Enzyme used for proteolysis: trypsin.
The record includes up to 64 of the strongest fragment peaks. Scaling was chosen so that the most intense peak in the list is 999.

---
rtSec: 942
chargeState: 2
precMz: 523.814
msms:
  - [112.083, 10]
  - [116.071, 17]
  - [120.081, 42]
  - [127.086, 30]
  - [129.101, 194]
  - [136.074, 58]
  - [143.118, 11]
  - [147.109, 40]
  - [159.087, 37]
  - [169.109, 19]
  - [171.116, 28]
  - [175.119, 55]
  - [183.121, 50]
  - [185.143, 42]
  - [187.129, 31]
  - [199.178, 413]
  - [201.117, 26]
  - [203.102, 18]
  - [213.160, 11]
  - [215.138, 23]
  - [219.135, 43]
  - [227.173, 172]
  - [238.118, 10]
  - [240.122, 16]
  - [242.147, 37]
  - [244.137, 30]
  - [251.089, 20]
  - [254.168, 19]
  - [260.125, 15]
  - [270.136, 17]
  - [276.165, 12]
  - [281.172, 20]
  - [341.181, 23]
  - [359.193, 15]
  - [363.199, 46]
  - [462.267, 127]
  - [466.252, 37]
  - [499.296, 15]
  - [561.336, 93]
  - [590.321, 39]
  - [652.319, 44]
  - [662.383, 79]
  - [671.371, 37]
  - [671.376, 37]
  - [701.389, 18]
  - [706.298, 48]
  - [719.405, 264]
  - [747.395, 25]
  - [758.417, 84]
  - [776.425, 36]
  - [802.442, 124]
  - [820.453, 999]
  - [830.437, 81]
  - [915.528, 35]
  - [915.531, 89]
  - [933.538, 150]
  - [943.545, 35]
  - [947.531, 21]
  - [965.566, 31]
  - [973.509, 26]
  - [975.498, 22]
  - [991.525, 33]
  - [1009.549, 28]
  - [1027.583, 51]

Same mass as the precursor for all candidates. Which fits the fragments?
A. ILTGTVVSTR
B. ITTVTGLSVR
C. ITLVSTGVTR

Answer A: ILTGTVVSTR. Matches (b and y ions) = 11 for A, 3 for B and 5 for C.

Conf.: very strong
Interpreted peaks:
175.119	y1
199.178	a2
215.138	LT internal
227.173	b2
260.125	TGT internal
276.165	y2
281.172	y5^2+
359.193	TGTV internal
363.199	y3
462.267	y4
561.336	y5
662.383	y6
701.389	y7-18
719.405	y7
802.442	y8-18
820.453	y8
915.528	y9-18
933.538	y9